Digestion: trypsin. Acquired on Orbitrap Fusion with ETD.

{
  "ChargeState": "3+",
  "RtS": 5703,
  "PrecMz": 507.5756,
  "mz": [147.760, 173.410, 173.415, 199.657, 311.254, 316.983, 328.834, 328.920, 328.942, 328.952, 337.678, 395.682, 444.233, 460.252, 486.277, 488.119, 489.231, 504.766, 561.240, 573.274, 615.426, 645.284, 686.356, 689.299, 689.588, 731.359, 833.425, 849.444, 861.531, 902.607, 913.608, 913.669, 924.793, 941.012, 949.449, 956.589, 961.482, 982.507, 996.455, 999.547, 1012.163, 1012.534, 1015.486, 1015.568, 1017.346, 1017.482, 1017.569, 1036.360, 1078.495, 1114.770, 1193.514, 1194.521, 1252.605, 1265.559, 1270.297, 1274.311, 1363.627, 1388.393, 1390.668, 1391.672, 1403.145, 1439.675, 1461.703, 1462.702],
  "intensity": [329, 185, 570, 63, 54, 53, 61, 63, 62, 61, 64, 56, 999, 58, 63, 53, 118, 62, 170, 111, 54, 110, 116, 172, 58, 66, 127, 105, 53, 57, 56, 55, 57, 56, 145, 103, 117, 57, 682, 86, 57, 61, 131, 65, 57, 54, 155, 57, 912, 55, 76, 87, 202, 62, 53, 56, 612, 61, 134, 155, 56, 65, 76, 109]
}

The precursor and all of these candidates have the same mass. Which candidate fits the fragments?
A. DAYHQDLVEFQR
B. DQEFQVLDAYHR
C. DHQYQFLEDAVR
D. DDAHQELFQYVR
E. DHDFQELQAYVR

Choose C, DHQYQFLEDAVR. c and z ions with a match: 1 for A, 2 for B, 12 for C, 1 for D and 2 for E.

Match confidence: 99%
Matched peaks:
460.252 y4
849.444 y7
444.233 z4
573.274 z5
686.356 z6
833.425 z7
961.482 z8
1252.605 z10
561.240 c4
689.299 c5
949.449 c7
1078.495 c8
1193.514 c9
1363.627 c11
1390.668 z11+H
1194.521 c9 M+1
1391.672 z11+H M+1